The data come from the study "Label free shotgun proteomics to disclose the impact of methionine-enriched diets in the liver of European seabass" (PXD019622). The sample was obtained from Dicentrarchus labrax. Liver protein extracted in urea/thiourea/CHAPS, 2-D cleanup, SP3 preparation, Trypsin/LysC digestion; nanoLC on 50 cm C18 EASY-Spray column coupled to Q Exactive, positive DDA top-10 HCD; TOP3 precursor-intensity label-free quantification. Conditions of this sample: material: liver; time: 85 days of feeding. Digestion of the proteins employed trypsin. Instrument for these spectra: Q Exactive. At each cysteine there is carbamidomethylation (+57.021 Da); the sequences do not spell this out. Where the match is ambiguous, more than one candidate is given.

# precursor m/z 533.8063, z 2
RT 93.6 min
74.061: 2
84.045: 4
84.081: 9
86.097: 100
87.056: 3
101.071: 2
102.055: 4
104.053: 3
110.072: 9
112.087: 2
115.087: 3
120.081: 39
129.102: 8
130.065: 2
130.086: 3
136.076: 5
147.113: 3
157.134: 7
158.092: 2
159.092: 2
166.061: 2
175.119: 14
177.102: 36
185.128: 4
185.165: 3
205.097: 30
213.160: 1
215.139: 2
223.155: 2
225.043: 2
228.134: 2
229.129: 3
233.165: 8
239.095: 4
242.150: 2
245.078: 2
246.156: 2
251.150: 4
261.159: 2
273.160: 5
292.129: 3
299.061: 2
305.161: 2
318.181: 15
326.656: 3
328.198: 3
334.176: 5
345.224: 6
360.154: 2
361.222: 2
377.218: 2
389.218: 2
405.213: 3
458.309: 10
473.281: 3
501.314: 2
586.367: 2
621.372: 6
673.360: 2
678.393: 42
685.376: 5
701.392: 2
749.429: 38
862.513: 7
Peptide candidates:
* GFLAGYIVAR: firm
Modifications: none | Chemical formula: C51H79N13O12 | Error: +0.9 ppm | Share of listed intensity explained: 79% | Cleavages seen: 8 of 9 | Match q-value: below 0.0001 | Protein's organism: Dicentrarchus labrax | Observed mass: 1065.598 Da | Order taken from the database: G1-F2
Fragment annotation: 86.097 -> imm. L/I, 678.393 -> y6, 120.081 -> imm. F, 749.429 -> y7, 177.102 -> a2, 205.097 -> b2, 318.181 -> b3, 175.119 -> y1, 458.309 -> y4, 233.165 -> internal FL-CO, 862.513 -> y8, 157.134 -> internal LA-CO, 621.372 -> y5, 345.224 -> y3, 136.076 -> imm. Y, 334.176 -> internal GYI, 185.128 -> internal LA, 292.129 -> internal AGY, 185.165 -> internal IV-CO, 328.198 -> y3-NH3, 405.213 -> internal LAGY, 229.129 -> y2-NH3, 158.092 -> y1-NH3, 112.087 -> imm. R-NH3, 246.156 -> y2, 361.222 -> a4, 242.150 -> internal LAG, 389.218 -> b4, 261.159 -> internal FL, 213.160 -> internal IV